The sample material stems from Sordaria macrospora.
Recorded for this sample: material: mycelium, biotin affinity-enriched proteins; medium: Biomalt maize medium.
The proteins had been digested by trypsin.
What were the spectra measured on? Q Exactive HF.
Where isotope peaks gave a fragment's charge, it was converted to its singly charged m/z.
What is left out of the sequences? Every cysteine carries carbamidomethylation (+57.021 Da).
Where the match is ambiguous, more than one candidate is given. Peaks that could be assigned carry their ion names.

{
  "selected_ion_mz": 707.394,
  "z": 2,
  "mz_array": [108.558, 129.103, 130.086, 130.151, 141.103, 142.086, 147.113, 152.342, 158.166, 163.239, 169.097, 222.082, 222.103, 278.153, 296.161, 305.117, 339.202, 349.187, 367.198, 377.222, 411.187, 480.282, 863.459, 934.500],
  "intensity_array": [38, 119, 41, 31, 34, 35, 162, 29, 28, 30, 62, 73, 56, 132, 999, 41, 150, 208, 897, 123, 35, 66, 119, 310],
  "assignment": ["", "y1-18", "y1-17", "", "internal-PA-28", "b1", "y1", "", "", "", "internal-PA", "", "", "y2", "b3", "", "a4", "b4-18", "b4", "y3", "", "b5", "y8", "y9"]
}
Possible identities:
  (fo)-IGPALATGNTIVMK [90%]
PTMs: formylation on the N-terminus
Chemical formula: C62H108N16O19S
Monoisotopic mass: 1412.7697 Da
Cleavages seen: 8 of 13
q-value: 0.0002
Precursor neutral mass: 1412.773 Da
Order not shown by the fragments: G2-P3, T7-I11